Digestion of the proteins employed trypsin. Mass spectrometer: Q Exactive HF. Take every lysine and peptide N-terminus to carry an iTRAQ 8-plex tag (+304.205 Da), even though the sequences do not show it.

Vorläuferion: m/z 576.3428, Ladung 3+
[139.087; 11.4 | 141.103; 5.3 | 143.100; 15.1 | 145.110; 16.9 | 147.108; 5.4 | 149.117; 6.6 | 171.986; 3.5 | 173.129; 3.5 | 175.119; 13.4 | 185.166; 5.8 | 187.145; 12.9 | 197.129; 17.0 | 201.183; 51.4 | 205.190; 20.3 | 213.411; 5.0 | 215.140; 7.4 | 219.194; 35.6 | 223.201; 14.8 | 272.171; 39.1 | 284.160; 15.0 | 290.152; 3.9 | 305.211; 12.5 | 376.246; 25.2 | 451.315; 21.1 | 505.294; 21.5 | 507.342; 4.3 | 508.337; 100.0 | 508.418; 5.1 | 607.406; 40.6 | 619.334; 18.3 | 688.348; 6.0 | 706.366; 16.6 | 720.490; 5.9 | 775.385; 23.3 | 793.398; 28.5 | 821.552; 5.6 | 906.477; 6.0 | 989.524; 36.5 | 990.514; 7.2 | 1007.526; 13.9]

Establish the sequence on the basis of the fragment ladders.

The precursor appears at m/z 576.3428 with charge 3+; its neutral mass is 1726.007 Da.

Beginning at water plus a proton (19.018), read the y ions from the C-terminus:
y1 451.315: +432.297 = K(+304.21)
y2 508.337: +57.022 = G
y3 607.406: +99.069 = V
y4 720.490: +113.084 = L/I
y5 821.552: +101.062 = T
Gap between the last y ion and the whole peptide (MH+): 905.46 = a gap, left open

b fragments, read from the N-terminus, starting with one proton (1.007):
b1 376.246: +375.239 = A with the terminal +304.21
b2 505.294: +129.048 = E
b3 619.334: +114.040 = N
b4 706.366: +87.032 = S
b5 793.398: +87.032 = S
b6 906.477: +113.079 = L/I
b7 1007.526: +101.049 = T

Result: AENSSLTLVGK, 1726.009 Da (calculated). Note that the steps do not separate L from I.

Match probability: 99%
Fragment assignments: [(187.145, "int. LT-CO"), (197.129, "int. LT-H2O"), (215.140, "int. LT"), (305.211, "intact tag"), (376.246, "b1"), (451.315, "y1"), (505.294, "b2"), (508.337, "y2"), (607.406, "y3"), (619.334, "b3"), (688.348, "b4-H2O"), (706.366, "b4"), (720.490, "y4"), (775.385, "b5-H2O"), (793.398, "b5"), (821.552, "y5"), (906.477, "b6"), (989.524, "b7-H2O"), (990.514, "b7-NH3"), (1007.526, "b7")]